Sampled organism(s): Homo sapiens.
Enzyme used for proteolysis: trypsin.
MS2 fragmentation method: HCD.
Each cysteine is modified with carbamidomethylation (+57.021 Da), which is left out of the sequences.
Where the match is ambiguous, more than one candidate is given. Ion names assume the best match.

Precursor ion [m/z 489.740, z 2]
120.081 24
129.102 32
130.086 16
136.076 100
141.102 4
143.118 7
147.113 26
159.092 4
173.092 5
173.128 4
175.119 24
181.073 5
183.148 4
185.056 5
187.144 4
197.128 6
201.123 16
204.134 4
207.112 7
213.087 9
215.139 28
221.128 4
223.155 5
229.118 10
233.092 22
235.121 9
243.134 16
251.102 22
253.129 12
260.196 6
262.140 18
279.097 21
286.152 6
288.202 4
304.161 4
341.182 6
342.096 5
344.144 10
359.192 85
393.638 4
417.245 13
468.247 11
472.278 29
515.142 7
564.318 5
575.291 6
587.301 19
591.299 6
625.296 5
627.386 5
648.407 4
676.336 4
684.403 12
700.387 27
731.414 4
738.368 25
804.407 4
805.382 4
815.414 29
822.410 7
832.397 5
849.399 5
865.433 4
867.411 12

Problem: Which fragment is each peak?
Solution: y1 = 147.113, y2 = 262.140, y3 = 359.192, y4 = 472.278, y5 = 587.301, y6 = 700.387, y7 = 815.414, b2 = 279.097, y1-H2O = 129.102, y1-NH3 = 130.086, y3-H2O = 341.182, a2 = 251.102, internal-DI-CO = 201.123, internal-PN[Deamidated] = 213.087, internal-DI = 229.118, internal-DID = 344.144, Imm-Y = 136.076

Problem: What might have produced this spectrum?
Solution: YDIDLPN[Deamidated]K (prob. 0.99)